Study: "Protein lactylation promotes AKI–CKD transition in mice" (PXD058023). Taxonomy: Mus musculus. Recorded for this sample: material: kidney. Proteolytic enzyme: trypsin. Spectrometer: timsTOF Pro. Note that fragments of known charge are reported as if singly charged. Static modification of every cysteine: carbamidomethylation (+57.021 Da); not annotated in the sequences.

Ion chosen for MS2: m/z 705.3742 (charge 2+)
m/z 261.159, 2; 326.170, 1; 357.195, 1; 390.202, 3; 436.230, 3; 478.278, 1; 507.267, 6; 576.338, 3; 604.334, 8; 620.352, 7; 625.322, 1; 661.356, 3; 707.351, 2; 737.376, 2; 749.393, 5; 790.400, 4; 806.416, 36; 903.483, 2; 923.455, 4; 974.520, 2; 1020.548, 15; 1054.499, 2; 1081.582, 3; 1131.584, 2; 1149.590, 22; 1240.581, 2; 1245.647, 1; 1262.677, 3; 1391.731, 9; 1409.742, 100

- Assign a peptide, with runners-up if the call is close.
  FLEK(hib)GELANFR, 90%

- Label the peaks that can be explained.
  261.159 b2
390.202 b3
436.230 y3
507.267 y4
576.338 a4
604.334 b4
620.352 y5
661.356 b5
749.393 y6
790.400 b6
806.416 y7
903.483 b7
974.520 b8
1020.548 y8
1131.584 y9-H2O
1149.590 y9
1245.647 y10-NH3
1262.677 y10
1409.742 p

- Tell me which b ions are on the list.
  b2, b3, b4, b5, b6, b7 and b8.